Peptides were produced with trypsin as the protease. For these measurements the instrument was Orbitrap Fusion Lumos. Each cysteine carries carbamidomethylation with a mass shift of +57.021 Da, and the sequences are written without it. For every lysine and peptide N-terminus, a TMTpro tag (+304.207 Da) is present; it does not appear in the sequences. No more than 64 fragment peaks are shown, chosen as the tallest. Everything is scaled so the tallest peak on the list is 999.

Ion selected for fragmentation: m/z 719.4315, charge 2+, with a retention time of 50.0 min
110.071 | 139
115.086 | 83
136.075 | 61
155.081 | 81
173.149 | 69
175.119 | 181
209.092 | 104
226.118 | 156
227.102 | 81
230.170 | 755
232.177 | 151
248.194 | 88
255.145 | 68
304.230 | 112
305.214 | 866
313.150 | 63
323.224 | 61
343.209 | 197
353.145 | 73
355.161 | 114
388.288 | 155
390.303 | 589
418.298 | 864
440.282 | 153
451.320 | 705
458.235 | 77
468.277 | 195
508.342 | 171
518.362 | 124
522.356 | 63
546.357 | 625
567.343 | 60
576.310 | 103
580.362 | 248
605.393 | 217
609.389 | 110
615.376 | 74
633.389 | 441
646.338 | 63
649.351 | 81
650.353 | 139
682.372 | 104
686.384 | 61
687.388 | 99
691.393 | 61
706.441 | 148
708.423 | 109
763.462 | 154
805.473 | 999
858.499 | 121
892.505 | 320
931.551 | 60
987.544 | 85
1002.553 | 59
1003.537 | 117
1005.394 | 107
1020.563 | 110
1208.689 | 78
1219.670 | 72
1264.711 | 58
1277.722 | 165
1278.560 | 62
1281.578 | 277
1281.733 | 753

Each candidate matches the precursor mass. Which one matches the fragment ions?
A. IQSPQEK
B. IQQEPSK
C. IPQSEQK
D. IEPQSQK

IQSPQEK, labeled A. Looking at matched b and y ions, we get 11 for A, 6 for B, 5 for C and 4 for D.

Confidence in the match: 99%
Matched peaks: 226.118 (int. PQ) | 305.214 (whole tag) | 313.150 (int. QSP) | 355.161 (int. PQE) | 390.303 (a1) | 418.298 (b1) | 451.320 (y1) | 518.362 (a2) | 546.357 (b2) | 580.362 (y2) | 605.393 (a3) | 615.376 (b3-H2O) | 633.389 (b3) | 691.393 (y3-NH3) | 708.423 (y3) | 805.473 (y4) | 858.499 (b5) | 892.505 (y5) | 987.544 (b6) | 1002.553 (y6-H2O) | 1003.537 (y6-NH3) | 1020.563 (y6)